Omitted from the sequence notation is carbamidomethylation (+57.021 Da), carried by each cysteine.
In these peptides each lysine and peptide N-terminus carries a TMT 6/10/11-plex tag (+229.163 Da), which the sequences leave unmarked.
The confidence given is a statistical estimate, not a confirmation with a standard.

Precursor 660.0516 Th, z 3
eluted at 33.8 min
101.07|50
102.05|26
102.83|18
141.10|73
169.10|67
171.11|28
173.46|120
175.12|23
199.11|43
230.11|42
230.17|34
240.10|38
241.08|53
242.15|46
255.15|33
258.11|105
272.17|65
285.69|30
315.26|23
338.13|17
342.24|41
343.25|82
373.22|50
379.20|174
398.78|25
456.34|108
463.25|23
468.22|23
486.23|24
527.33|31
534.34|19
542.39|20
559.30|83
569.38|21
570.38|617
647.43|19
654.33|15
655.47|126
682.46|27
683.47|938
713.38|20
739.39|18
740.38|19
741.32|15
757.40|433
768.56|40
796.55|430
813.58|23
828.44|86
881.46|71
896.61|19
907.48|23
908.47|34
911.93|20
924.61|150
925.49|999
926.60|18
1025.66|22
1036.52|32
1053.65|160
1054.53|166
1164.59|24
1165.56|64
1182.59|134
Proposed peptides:
1) LINLLQEPAPTWTPR, probability 99%
Formula: C89[13C]4H149N22[15N]O24; Monoisotopic mass: 1977.1250 Da; Matched intensity: 91%; Cleavages seen: 13 of 14; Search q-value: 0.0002; Protein: Golgi-associated RAB2 interactor protein 5B (GARIN5B, Q8N5Q1); Location: 152-166; Organism: Homo sapiens
Explained peaks:
101.07|50 Imm-Q
102.05|26 Imm-E
102.83|18 ?
141.10|73 internal PA-CO
169.10|67 internal PA
171.11|28 internal PT-CO
173.46|120 ?
175.12|23 y1
199.11|43 internal PT
230.11|42 internal QE-CO
230.17|34 intact tag
240.10|38 internal QE-H2O
241.08|53 ?
242.15|46 internal LQ
255.15|33 y2-NH3
258.11|105 internal QE
272.17|65 y2
285.69|30 ?
315.26|23 a1
338.13|17 ?
342.24|41 ?
343.25|82 b1
373.22|50 y3
379.20|174 y6++
398.78|25 ?
456.34|108 b2
463.25|23 y8++
468.22|23 ?
486.23|24 internal PTWT
527.33|31 ?
534.34|19 ?
542.39|20 a3
559.30|83 y4
569.38|21 ?
570.38|617 b3
647.43|19 ?
654.33|15 internal PAPTWT
655.47|126 a4
682.46|27 ?
683.47|938 b4
713.38|20 ?
739.39|18 y6-H2O
740.38|19 y6-NH3
741.32|15 ?
757.40|433 y6
768.56|40 a5
796.55|430 b5
813.58|23 ?
828.44|86 y7
881.46|71 ?
896.61|19 a6
907.48|23 y8-H2O
908.47|34 y8-NH3
911.93|20 ?
924.61|150 b6
925.49|999 y8
926.60|18 ?
1025.66|22 a7
1036.52|32 y9-H2O
1053.65|160 b7
1054.53|166 y9
1164.59|24 y10-H2O
1165.56|64 y10-NH3
1182.59|134 y10

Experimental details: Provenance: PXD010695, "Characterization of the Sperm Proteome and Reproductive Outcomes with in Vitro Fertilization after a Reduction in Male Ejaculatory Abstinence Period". Biological source: Homo sapiens. Sperm proteins digested with trypsin; label-free LC-MS/MS proteomics and analysis of lysine modifications (trimethyl, butyryl, propionyl, malonyl). Sample details: material: sperm from semen; clinical group: normal. The digestion used trypsin. Recorded with HCD fragmentation (instrument: Orbitrap Fusion).